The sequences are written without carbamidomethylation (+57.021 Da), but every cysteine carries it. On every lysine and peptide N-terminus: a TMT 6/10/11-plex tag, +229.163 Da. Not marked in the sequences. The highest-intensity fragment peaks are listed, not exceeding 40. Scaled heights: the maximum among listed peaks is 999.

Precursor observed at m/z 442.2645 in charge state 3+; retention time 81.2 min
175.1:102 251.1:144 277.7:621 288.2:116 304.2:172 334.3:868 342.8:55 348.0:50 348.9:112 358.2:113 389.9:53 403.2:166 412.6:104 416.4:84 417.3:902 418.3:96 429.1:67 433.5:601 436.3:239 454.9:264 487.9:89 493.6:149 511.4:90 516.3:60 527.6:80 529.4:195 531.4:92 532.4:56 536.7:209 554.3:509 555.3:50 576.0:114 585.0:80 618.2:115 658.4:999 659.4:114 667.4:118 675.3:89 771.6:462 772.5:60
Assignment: VSLELHIER
Reliability: secure
Close rivals: n/a
Modified residues: only the fixed ones
Bonds covered: 7 of 8
Taxon: Homo sapiens
Stretches of unproven order: V1-S2
Fragment annotation:
175.1 y1
304.2 y2
417.3 y3
554.3 y4
277.7 y4^2
667.4 y5
334.3 y5^2
416.4 b2
529.4 b3
658.4 b4
771.6 b5
454.9 b6^2
576.0 b8^2
389.9 y6-18^2
511.4 b7^2 or b3-18
436.3 precursor-18^3
418.3 y3+i
555.3 y4+i
659.4 b4+i
772.5 b5+i

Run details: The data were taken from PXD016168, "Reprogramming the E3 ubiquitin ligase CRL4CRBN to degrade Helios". In terms of species, the sample is from Homo sapiens. Conditions of this sample: run type: fraction series; strain: Jurkat; material: cells; health: T-cell acute lymphoblastic leukemia cell line; time: 4 hours; tmt channels: vehicle (DMSO) x3, ALV1 1 µM, ALV2 1 µM; fraction: 24. enzyme=trypsin. These are CID spectra acquired on Orbitrap Fusion Lumos. Fragment tolerance: 0.5 m/z.